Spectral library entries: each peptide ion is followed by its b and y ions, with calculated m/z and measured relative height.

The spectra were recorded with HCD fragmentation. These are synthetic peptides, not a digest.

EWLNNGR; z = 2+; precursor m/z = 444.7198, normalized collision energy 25
[
175.12	3 y1,
232.14	11 y2,
287.16	18 y5²⁺,
316.13	10 b2,
346.18	24 y3,
380.20	3 y6²⁺,
460.23	100 y4,
573.31	95 y5,
759.39	3 y6
]

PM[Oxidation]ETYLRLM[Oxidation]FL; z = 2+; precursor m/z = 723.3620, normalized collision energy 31
[
132.10	2 y1,
245.10	100 b2,
279.17	27 y2,
374.14	42 b3,
426.21	7 y3,
454.22	4 b7²⁺,
475.19	12 b4,
510.76	9 b8²⁺,
539.29	6 y4,
584.28	64 b9²⁺,
638.25	7 b5,
657.81	20 b10²⁺,
674.84	6 y10²⁺,
695.39	28 y5,
751.33	5 b6,
808.47	31 y6,
971.54	35 y7,
1020.52	6 b8,
1072.59	47 y8,
1167.55	7 b9,
1201.63	83 y9,
1348.66	17 y10
]

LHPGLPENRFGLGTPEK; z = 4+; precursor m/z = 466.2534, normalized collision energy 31
[
147.11	19 y1,
187.11	7 y3²⁺,
251.15	100 b2,
276.16	6 y2,
308.18	4 b6²⁺,
348.20	2 b3,
373.21	49 y3,
405.22	30 b4,
448.90	47 y12³⁺,
474.26	3 y4,
518.31	43 b5,
531.28	13 y5,
559.80	31 y10²⁺,
609.82	9 b11²⁺,
624.32	35 y11²⁺,
672.85	40 y12²⁺,
694.88	3 b13²⁺,
848.45	3 y8
]

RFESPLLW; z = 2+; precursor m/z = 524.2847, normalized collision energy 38
[
205.10	62 y1,
260.63	1 b4²⁺,
304.18	2 b2,
309.16	2 b5²⁺,
318.18	16 y2,
433.22	11 b3,
520.25	40 b4,
617.30	7 b5,
730.39	100 b6,
843.47	41 b7
]